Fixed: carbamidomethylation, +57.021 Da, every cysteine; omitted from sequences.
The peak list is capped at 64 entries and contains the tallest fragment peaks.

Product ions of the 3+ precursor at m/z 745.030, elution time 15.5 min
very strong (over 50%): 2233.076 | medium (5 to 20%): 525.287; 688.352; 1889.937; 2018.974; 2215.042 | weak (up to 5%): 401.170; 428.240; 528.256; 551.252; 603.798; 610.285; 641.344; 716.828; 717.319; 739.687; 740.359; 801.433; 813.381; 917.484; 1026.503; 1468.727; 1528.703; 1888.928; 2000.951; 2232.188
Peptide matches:
* DVEGLNHVYYQNLYHNVR: probable, 90%
Modified residues: none
Theoretical neutral mass: 2232.0712 Da
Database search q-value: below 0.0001
From protein: Methylenetetrahydrofolate dehydrogenase [NAD(+)] (MTD1, Q02046)
Residues: 119-136
Taxon: Saccharomyces cerevisiae
Fragment assignments:
b4	401.170
y4	525.287
internal NLYH	528.256
y9^2	603.798
b6-H2O	610.285
y5	688.352
b12^2	716.828
y6	801.433
y8-NH3	1026.503
y11	1468.727
b13-NH3	1528.703
y15	1889.937
y16-H2O	2000.951
y16	2018.974
parent	2233.076

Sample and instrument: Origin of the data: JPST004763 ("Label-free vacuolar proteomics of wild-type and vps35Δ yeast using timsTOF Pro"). Material from Saccharomyces cerevisiae was analysed. Sample conditions: strain: BY4741; material: isolated vacuoles; genotype: vps35 deletion; time: stationary phase. Cleavage enzyme: trypsin. Data were collected on timsTOF Pro.